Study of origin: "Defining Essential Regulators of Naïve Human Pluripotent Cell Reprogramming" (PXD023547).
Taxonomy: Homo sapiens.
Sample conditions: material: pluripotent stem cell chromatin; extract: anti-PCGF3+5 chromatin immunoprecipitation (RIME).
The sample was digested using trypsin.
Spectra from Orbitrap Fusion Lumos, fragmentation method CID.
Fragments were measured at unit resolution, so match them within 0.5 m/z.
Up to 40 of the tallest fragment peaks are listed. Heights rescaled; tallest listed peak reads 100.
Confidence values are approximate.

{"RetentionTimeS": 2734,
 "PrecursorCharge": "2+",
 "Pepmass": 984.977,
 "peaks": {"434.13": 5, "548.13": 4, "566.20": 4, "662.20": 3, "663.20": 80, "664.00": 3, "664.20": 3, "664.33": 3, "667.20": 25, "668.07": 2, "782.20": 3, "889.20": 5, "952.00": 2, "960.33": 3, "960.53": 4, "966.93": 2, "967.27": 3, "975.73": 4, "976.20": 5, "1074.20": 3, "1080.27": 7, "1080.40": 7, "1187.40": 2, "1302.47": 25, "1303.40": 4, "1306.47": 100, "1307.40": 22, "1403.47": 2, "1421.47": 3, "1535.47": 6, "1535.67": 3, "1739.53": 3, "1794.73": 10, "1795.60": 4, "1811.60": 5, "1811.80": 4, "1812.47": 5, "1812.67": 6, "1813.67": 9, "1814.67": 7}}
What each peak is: 566.20 y4; 667.20 y5; 782.20 y6; 1080.27 y9; 1306.47 y11; 1421.47 y12; 1535.47 y13; 434.13 b1; 663.20 b3; 889.20 b5; 960.33 b6; 1187.40 b8; 1302.47 b9; 1794.73 b13; 664.00 b3 isotope; 668.07 y5 isotope; 1303.40 b9 isotope; 1307.40 y11 isotope; 1795.60 b13 isotope
Rank 1: (+304.21)-ENDPEANIDTIYDR
How sure: very strong
Chemical formula: C77[13C]7H130N20[15N]2O32; Theoretical neutral mass: 1967.9397 Da; Share of listed intensity explained: 78%; Bonds covered: 9 of 13; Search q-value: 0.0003; Protein's organism: Homo sapiens; Precursor neutral mass: 1967.939 Da